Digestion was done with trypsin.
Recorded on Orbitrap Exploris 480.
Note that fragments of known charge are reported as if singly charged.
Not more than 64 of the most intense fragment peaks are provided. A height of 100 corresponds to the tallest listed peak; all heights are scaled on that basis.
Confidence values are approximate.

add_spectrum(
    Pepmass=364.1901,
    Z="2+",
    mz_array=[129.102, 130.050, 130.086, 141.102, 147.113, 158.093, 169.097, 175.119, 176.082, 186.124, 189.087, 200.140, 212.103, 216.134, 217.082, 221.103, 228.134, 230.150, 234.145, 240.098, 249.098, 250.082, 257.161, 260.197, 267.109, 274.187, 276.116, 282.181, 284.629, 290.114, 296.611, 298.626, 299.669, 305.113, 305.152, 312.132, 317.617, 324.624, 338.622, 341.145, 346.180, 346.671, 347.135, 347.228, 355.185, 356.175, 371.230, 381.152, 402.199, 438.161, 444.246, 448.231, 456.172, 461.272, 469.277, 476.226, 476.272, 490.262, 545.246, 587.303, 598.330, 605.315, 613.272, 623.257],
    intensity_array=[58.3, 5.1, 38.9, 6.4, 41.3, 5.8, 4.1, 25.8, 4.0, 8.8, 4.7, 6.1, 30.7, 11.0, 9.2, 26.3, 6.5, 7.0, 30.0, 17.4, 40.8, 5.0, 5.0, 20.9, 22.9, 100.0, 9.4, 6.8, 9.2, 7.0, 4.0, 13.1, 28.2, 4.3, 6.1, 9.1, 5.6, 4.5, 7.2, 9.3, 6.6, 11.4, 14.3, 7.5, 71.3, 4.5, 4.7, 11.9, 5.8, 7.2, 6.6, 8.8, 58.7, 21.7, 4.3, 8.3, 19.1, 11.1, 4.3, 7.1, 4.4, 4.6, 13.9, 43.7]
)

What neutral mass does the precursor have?
Taking the proton mass 1.00728 off the m/z and then multiplying by 2 gives 726.366 Da.

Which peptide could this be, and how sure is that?
HGGEISK, good, 95%

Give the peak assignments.
y1-H2O	129.102
y1-NH3	130.086
y1	147.113
y2-H2O	216.134
y2	234.145
y3	347.228
prec-H2O++	355.185
b4	381.152
b5-H2O	476.226
y4	476.272

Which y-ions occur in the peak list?
y1, y2, y3 and y4.

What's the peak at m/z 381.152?
At m/z 381.152: b4, corresponding to the first 4 residues (HGGE), charge 1+.

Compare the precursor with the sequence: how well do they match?
Referenced to the computed m/z of 364.1903, the error is -0.6 ppm.

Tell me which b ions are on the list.
b4.